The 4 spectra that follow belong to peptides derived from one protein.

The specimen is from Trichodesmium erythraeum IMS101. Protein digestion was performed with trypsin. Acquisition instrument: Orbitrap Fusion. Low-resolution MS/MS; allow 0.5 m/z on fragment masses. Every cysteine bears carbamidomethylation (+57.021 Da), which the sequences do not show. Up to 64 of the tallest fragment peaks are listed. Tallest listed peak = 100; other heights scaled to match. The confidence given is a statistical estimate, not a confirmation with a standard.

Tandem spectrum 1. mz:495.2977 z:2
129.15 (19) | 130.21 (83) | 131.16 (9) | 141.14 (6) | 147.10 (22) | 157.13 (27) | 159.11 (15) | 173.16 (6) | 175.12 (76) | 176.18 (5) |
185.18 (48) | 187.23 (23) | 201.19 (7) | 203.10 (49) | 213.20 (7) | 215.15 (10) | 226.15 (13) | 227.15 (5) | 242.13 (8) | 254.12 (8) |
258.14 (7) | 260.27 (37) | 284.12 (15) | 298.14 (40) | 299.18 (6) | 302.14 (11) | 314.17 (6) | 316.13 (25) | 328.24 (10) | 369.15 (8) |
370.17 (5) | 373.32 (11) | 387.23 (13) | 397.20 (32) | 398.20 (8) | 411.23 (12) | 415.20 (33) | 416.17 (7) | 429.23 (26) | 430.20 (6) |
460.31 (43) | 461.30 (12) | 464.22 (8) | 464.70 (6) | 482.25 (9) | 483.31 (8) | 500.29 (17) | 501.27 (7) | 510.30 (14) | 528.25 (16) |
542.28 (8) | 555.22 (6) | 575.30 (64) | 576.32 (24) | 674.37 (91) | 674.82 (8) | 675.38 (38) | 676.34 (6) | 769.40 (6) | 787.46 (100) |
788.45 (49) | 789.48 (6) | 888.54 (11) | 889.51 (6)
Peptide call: TTLVDSLLK - 99%
Fragment ions:
129.15: y1-18
147.10: y1
175.12: a2
203.10: b2
242.13: y2-18
260.27: y2
298.14: b3-18
316.13: b3
373.32: y3
387.23: a4
397.20: b4-18
415.20: b4
416.17: b4 isotope
460.31: y4
461.30: y4 isotope
575.30: y5
576.32: y5 isotope
674.37: y6
769.40: y7-18
787.46: y7
788.45: y7 isotope
888.54: y8
889.51: y8 isotope

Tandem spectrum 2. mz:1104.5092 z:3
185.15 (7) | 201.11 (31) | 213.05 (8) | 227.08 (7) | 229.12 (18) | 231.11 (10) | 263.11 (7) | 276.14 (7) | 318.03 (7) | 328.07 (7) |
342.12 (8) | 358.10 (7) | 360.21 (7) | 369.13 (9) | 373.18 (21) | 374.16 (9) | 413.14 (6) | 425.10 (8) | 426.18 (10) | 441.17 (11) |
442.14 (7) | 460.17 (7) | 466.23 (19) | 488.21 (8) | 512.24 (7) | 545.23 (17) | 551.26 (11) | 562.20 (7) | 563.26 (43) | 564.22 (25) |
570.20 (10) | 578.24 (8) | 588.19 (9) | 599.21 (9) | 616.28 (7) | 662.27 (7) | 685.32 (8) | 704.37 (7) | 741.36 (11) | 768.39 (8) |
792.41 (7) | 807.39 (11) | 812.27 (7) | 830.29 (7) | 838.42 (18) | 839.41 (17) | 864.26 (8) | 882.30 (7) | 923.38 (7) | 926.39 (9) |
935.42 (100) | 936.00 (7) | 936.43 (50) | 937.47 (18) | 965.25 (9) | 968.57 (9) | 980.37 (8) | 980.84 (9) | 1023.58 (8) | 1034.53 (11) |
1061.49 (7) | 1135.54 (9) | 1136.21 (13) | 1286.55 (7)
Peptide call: DLETESQDM[Oxidation]QCLFDAILDHVPPPVGDPEK - 99%
Fragment ions:
201.11: a2
229.12: b2
276.14: y2
358.10: b3
373.18: y3
441.17: b4-18
488.21: y4
545.23: y5
570.20: b5-18
588.19: b5
741.36: y7
792.41: y15^2+
807.39: b13^2+
838.42: y8
923.38: y17^2+
935.42: y9
1034.53: y10

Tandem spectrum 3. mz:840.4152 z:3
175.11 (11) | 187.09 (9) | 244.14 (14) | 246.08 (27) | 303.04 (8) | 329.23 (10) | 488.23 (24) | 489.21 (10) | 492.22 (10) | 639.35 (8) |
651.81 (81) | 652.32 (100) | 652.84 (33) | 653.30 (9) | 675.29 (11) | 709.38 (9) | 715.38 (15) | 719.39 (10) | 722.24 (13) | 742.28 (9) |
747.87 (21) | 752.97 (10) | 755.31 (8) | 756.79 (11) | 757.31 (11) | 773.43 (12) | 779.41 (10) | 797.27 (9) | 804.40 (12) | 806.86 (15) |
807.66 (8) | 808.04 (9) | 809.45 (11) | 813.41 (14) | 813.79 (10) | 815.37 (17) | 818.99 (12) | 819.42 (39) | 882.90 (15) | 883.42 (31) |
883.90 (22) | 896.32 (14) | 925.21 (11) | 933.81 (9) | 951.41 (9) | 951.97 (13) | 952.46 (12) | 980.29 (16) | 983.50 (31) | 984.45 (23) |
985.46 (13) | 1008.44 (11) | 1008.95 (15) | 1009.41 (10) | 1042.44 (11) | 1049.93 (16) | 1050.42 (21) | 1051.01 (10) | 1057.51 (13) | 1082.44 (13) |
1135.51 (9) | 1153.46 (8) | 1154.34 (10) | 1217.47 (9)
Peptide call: GEGIM[Oxidation]NHSFLDYRPLIGDIEAR - 99%
Fragment ions:
175.11: y1
187.09: b2
244.14: b3
246.08: y2
488.23: y4
489.21: y4 isotope
652.32: y11^2+
709.38: y12^2+
755.31: b7
773.43: y7
883.42: y15^2+
951.97: y16^2+
983.50: y9
984.45: y9 isotope
1008.95: y17^2+
1082.44: y18^2+
1217.47: b11

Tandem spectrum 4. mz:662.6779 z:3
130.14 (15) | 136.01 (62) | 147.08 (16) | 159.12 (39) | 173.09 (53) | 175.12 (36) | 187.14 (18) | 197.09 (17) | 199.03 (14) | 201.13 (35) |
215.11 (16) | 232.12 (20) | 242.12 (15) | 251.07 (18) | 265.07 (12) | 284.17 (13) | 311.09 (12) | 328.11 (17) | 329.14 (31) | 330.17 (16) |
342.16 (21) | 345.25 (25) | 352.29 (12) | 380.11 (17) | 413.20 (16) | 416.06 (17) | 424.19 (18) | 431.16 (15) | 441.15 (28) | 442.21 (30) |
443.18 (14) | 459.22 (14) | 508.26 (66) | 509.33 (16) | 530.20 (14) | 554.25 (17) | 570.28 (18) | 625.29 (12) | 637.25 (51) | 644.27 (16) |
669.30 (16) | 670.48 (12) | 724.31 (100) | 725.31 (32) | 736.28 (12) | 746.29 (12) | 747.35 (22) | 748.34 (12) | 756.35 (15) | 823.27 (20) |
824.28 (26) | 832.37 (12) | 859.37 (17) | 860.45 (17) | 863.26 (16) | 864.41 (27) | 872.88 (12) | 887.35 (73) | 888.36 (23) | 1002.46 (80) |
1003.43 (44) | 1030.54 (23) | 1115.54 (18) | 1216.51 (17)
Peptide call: SLQLQVTTLDYSEYLGR - 99%
Fragment ions:
136.01: imm Y
173.09: a2
175.12: y1
201.13: b2
215.11: y2-17
232.12: y2
329.14: b3
345.25: y3
424.19: b4-18
442.21: b4
508.26: y4
509.33: y4 isotope
570.28: b5
637.25: y5
669.30: b6
724.31: y6
725.31: y6 isotope
887.35: y7
888.36: y7 isotope
1002.46: y8
1003.43: y8 isotope
1115.54: y9
1216.51: y10

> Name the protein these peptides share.
Large ribosomal subunit assembly factor BipA (bipA, Q10WE5).

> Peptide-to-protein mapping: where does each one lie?
TTLVDSLLK (19-27), DLETESQDMQCLFDAILDHVPPPVGDPEK (175-203), SLQLQVTTLDYSEYLGR (204-220), GEGIMNHSFLDYRPLIGDIEAR (461-482).

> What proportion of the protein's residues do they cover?
The peptides cover 77 of the 596 residues, i.e. 13%.